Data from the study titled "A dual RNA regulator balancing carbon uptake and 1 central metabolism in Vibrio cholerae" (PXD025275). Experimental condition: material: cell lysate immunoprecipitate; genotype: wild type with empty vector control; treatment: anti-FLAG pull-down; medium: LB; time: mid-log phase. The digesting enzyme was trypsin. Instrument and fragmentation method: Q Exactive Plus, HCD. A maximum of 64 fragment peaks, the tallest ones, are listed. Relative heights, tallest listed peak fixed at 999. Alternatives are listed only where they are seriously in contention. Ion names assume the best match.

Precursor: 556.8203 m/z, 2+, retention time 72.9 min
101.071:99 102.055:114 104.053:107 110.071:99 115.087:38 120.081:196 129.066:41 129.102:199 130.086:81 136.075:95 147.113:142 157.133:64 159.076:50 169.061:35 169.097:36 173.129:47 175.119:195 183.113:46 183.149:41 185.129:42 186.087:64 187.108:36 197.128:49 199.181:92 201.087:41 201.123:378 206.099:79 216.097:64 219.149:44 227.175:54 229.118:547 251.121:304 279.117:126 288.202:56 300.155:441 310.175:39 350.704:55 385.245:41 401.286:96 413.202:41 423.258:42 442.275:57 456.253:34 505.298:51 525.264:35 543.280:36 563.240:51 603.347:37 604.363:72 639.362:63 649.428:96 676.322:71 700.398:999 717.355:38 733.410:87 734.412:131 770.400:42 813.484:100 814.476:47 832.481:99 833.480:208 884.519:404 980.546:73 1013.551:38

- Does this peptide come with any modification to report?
  The answer is no.

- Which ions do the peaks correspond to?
  102.055 [imm. E], 157.133 [AL-CO internal], 175.119 [y1], 185.129 [AL internal], 199.181 [II-CO internal], 201.087 [EA internal], 201.123 [a2], 227.175 [II internal], 229.118 [b2], 288.202 [y2], 300.155 [b3], 350.704 [y6++], 401.286 [y3], 413.202 [LPSD internal], 603.347 [y5], 700.398 [y6], 813.484 [y7], 884.519 [y8], 1013.551 [y9]

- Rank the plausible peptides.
  VEALPSDIIR
Estimated probability: 99%